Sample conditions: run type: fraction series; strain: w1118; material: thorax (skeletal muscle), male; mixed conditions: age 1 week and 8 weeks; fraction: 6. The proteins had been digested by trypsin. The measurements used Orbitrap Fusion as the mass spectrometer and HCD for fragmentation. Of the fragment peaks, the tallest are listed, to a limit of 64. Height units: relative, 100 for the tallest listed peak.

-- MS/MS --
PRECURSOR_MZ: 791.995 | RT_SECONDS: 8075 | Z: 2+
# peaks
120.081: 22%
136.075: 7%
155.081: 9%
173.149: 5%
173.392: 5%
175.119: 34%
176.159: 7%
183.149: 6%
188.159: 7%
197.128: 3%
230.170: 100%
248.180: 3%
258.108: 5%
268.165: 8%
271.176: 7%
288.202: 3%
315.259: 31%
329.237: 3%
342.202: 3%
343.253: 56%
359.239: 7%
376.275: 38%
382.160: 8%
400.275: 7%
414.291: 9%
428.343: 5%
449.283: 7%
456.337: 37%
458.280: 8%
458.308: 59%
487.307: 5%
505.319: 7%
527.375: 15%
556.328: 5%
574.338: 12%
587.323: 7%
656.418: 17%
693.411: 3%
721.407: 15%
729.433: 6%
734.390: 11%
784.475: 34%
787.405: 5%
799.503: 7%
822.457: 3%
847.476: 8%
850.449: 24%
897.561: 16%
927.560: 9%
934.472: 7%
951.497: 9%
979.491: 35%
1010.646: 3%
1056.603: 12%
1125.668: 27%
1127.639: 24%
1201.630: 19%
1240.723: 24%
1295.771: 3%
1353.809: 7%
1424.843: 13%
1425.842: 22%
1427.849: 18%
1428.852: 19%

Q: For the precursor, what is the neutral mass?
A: Subtract 1.00728 from the m/z and multiply the result by 2: 1581.975 Da.

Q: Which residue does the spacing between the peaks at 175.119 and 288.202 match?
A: Taking the difference yields 113.083, in agreement with leucine or isoleucine (L/I), residue mass 113.084.

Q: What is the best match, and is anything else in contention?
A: (+229.16)-LIAEQLLDVAIR (confidence 0.90)

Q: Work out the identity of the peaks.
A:
175.119 y(1)
230.170 cleaved tag
258.108 int(EQ)
271.176 y(2)-17
288.202 y(2)
315.259 a(1)
342.202 int(LLD)
343.253 b(1)
359.239 y(3)
428.343 a(2)
456.337 b(2)
458.308 y(4)
527.375 b(3)
656.418 b(4)
784.475 b(5)
799.503 y(7)
897.561 b(6)
927.560 y(8)
1010.646 b(7)
1056.603 y(9)
1125.668 b(8)
1127.639 y(10)
1240.723 y(11)
1295.771 b(10)

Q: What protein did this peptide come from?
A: AP-3 complex subunit delta (g, P54362), residues 438 to 449 (not unique: other genes encoding it, 1).